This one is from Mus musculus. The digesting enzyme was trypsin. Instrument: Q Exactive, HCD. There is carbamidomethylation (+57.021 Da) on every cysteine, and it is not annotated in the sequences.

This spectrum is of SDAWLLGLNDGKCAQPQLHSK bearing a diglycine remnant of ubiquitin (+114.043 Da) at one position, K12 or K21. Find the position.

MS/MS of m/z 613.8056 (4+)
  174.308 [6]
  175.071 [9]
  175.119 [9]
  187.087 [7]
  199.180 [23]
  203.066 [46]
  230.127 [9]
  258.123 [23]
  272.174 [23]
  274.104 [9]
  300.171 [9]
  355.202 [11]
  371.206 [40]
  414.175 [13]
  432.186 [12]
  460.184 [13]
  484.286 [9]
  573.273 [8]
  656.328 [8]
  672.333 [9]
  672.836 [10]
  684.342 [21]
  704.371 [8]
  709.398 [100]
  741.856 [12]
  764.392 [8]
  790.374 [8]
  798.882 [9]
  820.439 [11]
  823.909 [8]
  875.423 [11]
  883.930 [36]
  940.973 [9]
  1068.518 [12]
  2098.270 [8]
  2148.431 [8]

There is a fit between y6++ at 355.202, y3+ at 371.206 and y6+ at 709.398 and K12, and none between y6++ at 355.202, y3+ at 371.206 and y6+ at 709.398 and K21. The modification resides on K12; written in full, SDAWLLGLNDGK[GG]CAQPQLHSK.

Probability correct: 99%
Fragment assignments: 709.40 is y6+ | 203.07 is b2+ | 371.21 is y3+ | 883.93 is y15++ | 258.12 is internal AW | 272.17 is internal WL-CO | 684.34 is y11++ | 460.18 is b4+ | 1068.52 is y9+ | 432.19 is a4+ | 741.86 is y12++ | 875.42 is y15-NH3++ | 820.44 is y7-NH3+ | 355.20 is y6++ | 798.88 is y13++ | 175.07 is a2+ | 484.29 is y4+ | 300.17 is internal WL | 274.10 is b3+ | 230.13 is internal AW-CO | 573.27 is b5+ | 790.37 is y13-NH3++